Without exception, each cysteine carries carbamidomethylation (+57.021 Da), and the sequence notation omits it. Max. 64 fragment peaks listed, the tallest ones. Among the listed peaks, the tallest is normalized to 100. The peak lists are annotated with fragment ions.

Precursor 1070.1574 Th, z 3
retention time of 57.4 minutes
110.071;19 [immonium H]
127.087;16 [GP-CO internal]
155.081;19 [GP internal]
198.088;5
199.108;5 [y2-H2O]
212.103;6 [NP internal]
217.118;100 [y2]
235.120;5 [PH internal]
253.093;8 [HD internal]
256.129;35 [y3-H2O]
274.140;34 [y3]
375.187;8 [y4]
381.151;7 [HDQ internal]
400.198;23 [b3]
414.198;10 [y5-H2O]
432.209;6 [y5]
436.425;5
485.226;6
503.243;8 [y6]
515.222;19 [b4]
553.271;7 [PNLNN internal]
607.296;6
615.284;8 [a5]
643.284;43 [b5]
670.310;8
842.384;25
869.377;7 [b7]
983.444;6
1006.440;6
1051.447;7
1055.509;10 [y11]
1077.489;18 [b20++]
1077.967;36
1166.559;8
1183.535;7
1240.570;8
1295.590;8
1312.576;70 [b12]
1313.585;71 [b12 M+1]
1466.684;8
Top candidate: YVHDQPEGGTLDPHASSFTNPNLNNAGTGPT
Confidence: very likely
Not ruled out: none
PTMs: none
Molecular formula: C137H202N40O50
Calculated mass: 3207.4493 Da
Intensity explained: 79%
Backbone bonds with an ion: 11 of 30
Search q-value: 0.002
Residues the ladder does not order: Y1-H3, P6-E7, G8-D12, P13-N20, P21-N25, P30-T31

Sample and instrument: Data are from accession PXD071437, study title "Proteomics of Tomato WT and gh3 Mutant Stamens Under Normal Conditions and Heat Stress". Taxonomy: Solanum lycopersicum. Sample conditions: strain: Micro-Tom; material: stamens from 10 mm floral buds. The digesting enzyme was trypsin. Source instrument: Q Exactive.